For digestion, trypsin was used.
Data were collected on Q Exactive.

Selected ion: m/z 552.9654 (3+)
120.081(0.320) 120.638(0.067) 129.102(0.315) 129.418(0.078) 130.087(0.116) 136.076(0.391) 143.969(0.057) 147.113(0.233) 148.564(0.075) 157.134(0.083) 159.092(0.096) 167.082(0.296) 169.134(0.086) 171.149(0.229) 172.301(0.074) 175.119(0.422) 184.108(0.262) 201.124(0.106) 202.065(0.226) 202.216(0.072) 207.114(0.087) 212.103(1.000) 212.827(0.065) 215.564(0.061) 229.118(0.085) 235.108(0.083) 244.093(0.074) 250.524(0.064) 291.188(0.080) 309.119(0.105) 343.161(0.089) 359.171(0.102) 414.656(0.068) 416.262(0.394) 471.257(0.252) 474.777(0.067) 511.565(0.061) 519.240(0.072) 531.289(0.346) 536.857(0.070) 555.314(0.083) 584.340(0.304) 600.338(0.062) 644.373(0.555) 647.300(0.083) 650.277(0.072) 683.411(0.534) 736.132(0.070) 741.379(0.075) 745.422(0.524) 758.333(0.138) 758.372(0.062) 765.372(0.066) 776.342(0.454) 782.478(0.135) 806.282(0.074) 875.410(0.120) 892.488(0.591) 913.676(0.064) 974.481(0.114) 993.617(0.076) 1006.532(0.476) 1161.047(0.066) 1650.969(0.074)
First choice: KNDILVVVEQNEEK - 99%
Mods: none
Monoisotopic mass: 1655.8730 Da
Matched intensity: 25%
Backbone bonds with an ion: 8 of 13
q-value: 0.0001
Stretches of unproven order: K1-I4, N11-E13
Assigned peaks:
y1: 147.113
y4: 519.240
y5: 647.300
y6: 776.342
y7: 875.410
y8: 974.481
b4: 471.257
b5: 584.340
b6: 683.411
b7: 782.478
y1-18: 129.102
y1-17: 130.087
y6-18: 758.333
int(NDI): 343.161